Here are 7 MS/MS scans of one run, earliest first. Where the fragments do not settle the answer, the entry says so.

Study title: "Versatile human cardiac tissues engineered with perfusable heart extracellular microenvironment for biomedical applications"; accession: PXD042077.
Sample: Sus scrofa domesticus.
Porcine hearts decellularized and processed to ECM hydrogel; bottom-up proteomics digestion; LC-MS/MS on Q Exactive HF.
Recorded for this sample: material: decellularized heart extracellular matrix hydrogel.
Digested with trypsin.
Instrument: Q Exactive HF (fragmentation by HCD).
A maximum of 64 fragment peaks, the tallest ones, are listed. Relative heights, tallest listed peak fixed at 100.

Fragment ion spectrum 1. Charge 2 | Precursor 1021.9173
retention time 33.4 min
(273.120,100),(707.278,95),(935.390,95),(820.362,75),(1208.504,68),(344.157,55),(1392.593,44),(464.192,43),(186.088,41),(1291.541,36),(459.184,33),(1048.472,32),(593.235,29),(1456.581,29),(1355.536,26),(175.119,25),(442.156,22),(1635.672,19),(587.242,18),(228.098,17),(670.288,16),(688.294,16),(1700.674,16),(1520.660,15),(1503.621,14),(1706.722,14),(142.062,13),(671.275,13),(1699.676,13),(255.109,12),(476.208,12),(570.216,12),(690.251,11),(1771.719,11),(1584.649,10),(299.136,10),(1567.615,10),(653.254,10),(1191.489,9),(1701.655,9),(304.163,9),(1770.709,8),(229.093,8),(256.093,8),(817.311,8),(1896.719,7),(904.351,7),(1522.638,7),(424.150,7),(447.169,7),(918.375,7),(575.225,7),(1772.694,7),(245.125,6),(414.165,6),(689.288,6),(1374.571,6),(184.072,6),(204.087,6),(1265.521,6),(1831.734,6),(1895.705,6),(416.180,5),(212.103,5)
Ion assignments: 175.12 is y1; 304.16 is y2; 464.19 is y3; 593.24 is y4; 707.28 is y5; 820.36 is y6; 935.39 is y7; 1048.47 is y8; 1208.50 is y9; 1355.54 is y10; 1456.58 is y11; 1584.65 is y12; 1699.68 is y13; 1770.71 is y14; 273.12 is b2; 344.16 is b3; 459.18 is b4; 587.24 is b5; 688.29 is b6; 447.17 is y3-NH3; 575.23 is y4-H2O; 690.25 is y5-NH3; 1191.49 is y9-NH3; 1291.54 is y10-CH4SO; 1392.59 is y11-CH4SO; 1567.62 is y12-NH3; 1635.67 is y13-CH4SO; 1706.72 is y14-CH4SO; 255.11 is b2-H2O; 256.09 is b2-NH3; 442.16 is b4-NH3; 570.22 is b5-NH3; 817.31 is b7-H2O; 245.13 is a2; 186.09 is NA internal; 416.18 is ADQT internal; 1700.67 is y13 M+1; 1771.72 is y14 M+1
Match: (cam)-TNADQTM(ox)C(cam)LDINEC(cam)ER - 60%
Observed mass: 2041.820 Da

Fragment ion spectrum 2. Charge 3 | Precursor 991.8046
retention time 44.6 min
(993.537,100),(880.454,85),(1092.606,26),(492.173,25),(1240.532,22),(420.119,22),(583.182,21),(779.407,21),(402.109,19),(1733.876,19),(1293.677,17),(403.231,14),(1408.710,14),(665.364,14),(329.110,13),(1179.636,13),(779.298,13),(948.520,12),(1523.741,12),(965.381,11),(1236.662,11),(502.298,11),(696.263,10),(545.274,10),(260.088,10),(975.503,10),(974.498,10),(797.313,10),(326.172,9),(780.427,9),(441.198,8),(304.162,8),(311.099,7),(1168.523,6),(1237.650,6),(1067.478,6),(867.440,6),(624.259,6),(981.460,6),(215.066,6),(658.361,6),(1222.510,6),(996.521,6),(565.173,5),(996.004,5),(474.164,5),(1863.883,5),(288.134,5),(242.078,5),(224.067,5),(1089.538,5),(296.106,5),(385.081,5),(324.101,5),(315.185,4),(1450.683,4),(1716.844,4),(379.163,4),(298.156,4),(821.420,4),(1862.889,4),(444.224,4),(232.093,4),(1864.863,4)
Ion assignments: 304.16 is y2; 403.23 is y3; 502.30 is y4; 665.36 is y5; 779.41 is y6; 880.45 is y7; 993.54 is y8; 1092.61 is y9; 1179.64 is y10; 1236.66 is y11; 1293.68 is y12; 1408.71 is y13; 1523.74 is y14; 1733.88 is y16; 867.44 is y16++; 996.00 is y18++; 260.09 is b2; 420.12 is b3; 583.18 is b4; 696.26 is b5; 797.31 is b6; 1240.53 is b9; 1450.68 is b11; 1716.84 is y16-NH3; 242.08 is b2-H2O; 402.11 is b3-H2O; 565.17 is b4-H2O; 779.30 is b6-H2O; 965.38 is b7-H2O; 1222.51 is b9-H2O; 232.09 is a2; 288.13 is TW internal; 296.11 is C(cam)Y-CO internal; 315.19 is WK internal; 324.10 is C(cam)Y internal; 326.17 is PLD internal; 379.16 is TNY internal; 441.20 is PLDD internal; 444.22 is WKE internal; 545.27 is TWKE internal
Match: (cam)-DSC(cam)YLTWKEPLDDGGSVITNYVVER - 75%
Observed mass: 2972.392 Da

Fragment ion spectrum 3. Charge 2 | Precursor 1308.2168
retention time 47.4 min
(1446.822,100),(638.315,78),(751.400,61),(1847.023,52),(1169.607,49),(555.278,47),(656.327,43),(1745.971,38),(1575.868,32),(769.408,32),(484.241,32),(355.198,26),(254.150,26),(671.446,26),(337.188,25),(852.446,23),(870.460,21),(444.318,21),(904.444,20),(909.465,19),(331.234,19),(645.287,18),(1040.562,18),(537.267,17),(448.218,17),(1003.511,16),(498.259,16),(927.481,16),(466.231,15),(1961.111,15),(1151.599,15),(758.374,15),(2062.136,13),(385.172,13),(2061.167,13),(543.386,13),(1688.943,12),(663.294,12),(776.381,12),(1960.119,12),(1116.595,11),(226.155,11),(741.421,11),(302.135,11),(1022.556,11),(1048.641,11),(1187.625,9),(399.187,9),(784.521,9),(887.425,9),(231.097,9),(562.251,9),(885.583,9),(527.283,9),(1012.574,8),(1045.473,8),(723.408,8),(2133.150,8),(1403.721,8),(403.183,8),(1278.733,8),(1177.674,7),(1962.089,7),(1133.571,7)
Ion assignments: 331.23 is y3; 444.32 is y4; 543.39 is y5; 671.45 is y6; 885.58 is y8; 1048.64 is y9; 1177.67 is y10; 1278.73 is y11; 1446.82 is y13; 1575.87 is y14; 1688.94 is y15; 1745.97 is y16; 1847.02 is y17; 1960.12 is y18; 2061.17 is y19; 254.15 is b3; 355.20 is b4; 484.24 is b5; 555.28 is b6; 656.33 is b7; 769.41 is b8; 870.46 is b9; 927.48 is b10; 1040.56 is b11; 1169.61 is b12; 337.19 is b4-H2O; 466.23 is b5-H2O; 537.27 is b6-H2O; 638.32 is b7-H2O; 751.40 is b8-H2O; 852.45 is b9-H2O; 909.47 is b10-H2O; 1022.56 is b11-H2O; 1151.60 is b12-H2O; 226.16 is a3; 527.28 is a6; 1012.57 is a11; 231.10 is TE internal; 302.14 is TEA internal; 399.19 is EPAT internal; 403.18 is TEAT internal; 562.25 is PATEY internal; 1961.11 is y18 M+1
Match: PGVTEATITGLEPATEYTIQVIALK - 99%
Formula: C118H195N27O39 | Precursor error: +3.2 ppm | Observed mass: 2614.419 Da

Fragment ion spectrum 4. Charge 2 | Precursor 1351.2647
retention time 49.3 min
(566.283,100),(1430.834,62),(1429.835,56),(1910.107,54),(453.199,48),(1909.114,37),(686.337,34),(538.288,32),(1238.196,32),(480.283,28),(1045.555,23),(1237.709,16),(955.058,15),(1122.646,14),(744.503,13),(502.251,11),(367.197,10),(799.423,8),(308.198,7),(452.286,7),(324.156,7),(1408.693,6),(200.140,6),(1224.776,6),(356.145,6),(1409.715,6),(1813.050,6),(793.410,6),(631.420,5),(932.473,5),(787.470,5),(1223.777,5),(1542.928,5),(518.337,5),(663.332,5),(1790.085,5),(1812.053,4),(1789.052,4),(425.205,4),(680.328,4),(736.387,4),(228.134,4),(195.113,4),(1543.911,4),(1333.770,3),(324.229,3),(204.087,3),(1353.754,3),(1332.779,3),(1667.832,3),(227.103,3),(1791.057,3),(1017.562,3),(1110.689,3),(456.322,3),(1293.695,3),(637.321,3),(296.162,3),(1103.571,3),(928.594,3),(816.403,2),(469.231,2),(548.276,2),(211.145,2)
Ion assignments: 502.25 is y4; 686.34 is y6; 799.42 is y7; 1122.65 is y10; 1332.78 is y12; 1429.84 is y13; 1542.93 is y14; 1812.05 is y17; 1909.11 is y18; 955.06 is y18++; 1237.71 is y23++; 228.13 is b2; 680.33 is b6; 793.41 is b7; 200.14 is a2; 296.16 is PPT internal; 308.20 is IPP internal; 324.16 is PPE internal; 324.23 is IPL internal; 356.15 is PEE internal; 367.20 is PPTA internal; 453.20 is PPEE internal; 469.23 is PEEI internal; 480.28 is PPTAI internal; 518.34 is PPIPL internal; 566.28 is PPEEI internal; 631.42 is PPIPLL internal; 663.33 is PPEEIP internal; 1430.83 is y13 M+1; 1813.05 is y17 M+1; 1910.11 is y18 M+1
Match: (cam)-AVPPEEIPPTAIPPIPLLLPSPEEK - 35%
Observed mass: 2700.515 Da

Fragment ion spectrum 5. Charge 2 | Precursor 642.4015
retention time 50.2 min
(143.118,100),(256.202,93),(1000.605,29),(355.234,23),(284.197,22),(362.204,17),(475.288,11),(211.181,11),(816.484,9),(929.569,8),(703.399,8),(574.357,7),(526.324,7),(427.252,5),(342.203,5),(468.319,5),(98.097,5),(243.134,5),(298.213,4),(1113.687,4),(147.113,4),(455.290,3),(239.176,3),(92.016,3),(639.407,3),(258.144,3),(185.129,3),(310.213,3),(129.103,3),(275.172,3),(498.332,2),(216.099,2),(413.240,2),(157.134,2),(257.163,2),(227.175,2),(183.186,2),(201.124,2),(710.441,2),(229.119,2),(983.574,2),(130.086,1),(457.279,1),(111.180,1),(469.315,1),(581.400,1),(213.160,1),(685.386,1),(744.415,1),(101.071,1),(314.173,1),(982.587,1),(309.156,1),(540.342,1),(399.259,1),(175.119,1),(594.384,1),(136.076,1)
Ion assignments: 147.11 is y1; 275.17 is y2; 362.20 is y3; 475.29 is y4; 574.36 is y5; 703.40 is y6; 816.48 is y7; 929.57 is y8; 1000.61 is y9; 1113.69 is y10; 284.20 is b2; 355.23 is b3; 468.32 is b4; 581.40 is b5; 710.44 is b6; 129.10 is y1-H2O; 130.09 is y1-NH3; 257.16 is y2-H2O; 258.14 is y2-NH3; 457.28 is y4-H2O; 685.39 is y6-H2O; 982.59 is y9-H2O; 983.57 is y9-NH3; 143.12 is a1; 256.20 is a2; 157.13 is IA-CO internal; 185.13 is IA internal; 201.12 is LS internal; 213.16 is VL internal; 216.10 is SQ internal; 227.18 is LL internal; 229.12 is EV internal; 243.13 is LE internal; 298.21 is IAL internal; 342.20 is LEV internal; 427.25 is ALLE internal; 455.29 is LLEV internal; 101.07 is Imm-Q
Match: (cam)-LIALLEVLSQK - 85%
Formula: C59H106N14O17 | Precursor error: +1.9 ppm | Observed mass: 1282.788 Da

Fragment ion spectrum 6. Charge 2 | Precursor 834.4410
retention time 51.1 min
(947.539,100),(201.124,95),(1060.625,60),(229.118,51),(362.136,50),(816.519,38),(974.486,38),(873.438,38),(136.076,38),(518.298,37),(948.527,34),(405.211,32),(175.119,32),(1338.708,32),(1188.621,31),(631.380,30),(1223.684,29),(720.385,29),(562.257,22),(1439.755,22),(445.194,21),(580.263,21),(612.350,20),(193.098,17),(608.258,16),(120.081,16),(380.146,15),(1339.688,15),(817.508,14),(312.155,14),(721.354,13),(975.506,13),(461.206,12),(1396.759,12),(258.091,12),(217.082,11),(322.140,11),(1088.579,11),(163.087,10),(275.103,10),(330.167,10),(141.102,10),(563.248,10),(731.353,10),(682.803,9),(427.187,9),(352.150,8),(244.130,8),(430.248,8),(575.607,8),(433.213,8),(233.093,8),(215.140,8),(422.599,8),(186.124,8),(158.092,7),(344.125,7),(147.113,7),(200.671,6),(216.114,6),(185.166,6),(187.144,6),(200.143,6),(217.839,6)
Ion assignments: 175.12 is y1; 405.21 is y3; 518.30 is y4; 631.38 is y5; 947.54 is y7; 1060.63 is y8; 1223.68 is y9; 612.35 is y9++; 1338.71 is y10; 1439.76 is y11; 720.39 is y11++; 229.12 is b2; 330.17 is b3; 445.19 is b4; 608.26 is b5; 721.35 is b6; 158.09 is y1-NH3; 312.16 is b3-H2O; 427.19 is b4-H2O; 201.12 is a2; 580.26 is a5; 187.14 is LT-CO internal; 215.14 is LT internal; 217.08 is TD internal; 362.14 is TDY-H2O internal; 380.15 is TDY internal; 430.25 is LM(cam)K internal; 136.08 is Imm-Y
Match: DLTDYLM(cam)KILTER - 45%; DLTDYLMK(cam)ILTER - 30%
The site of the modification is ambiguous.
Observed mass: 1666.867 Da

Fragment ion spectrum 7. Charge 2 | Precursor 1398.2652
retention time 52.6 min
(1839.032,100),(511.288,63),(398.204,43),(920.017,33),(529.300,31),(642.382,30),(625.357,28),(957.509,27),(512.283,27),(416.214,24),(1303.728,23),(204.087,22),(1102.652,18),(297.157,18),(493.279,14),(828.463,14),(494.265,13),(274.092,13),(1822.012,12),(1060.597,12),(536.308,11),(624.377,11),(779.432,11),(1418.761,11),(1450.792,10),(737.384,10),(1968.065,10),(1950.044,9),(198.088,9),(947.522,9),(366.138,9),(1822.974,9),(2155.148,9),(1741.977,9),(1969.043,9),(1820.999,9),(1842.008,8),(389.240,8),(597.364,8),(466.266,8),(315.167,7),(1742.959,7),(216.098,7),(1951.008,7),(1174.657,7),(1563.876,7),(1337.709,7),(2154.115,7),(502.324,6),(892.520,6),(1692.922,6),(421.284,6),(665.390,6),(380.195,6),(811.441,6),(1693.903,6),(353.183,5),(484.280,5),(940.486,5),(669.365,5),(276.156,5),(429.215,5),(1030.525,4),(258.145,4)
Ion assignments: 276.16 is y2; 389.24 is y3; 502.32 is y4; 665.39 is y5; 779.43 is y6; 892.52 is y7; 1102.65 is y9; 1303.73 is y12; 1418.76 is y13; 1741.98 is y16; 1839.03 is y17; 920.02 is y17++; 1968.07 is y18; 216.10 is b2; 315.17 is b3; 416.21 is b4; 529.30 is b5; 642.38 is b6; 828.46 is b7; 957.51 is b8; 258.15 is y2-H2O; 1822.01 is y17-NH3; 1950.04 is y18-H2O; 198.09 is b2-H2O; 297.16 is b3-H2O; 398.20 is b4-H2O; 511.29 is b5-H2O; 624.38 is b6-H2O; 421.28 is PPLI internal; 429.22 is LWE internal; 536.31 is PPLID internal
Match: (cam)-GTVTLLWEPPLIDGGSPIINYIIEK - 65%
Observed mass: 2794.516 Da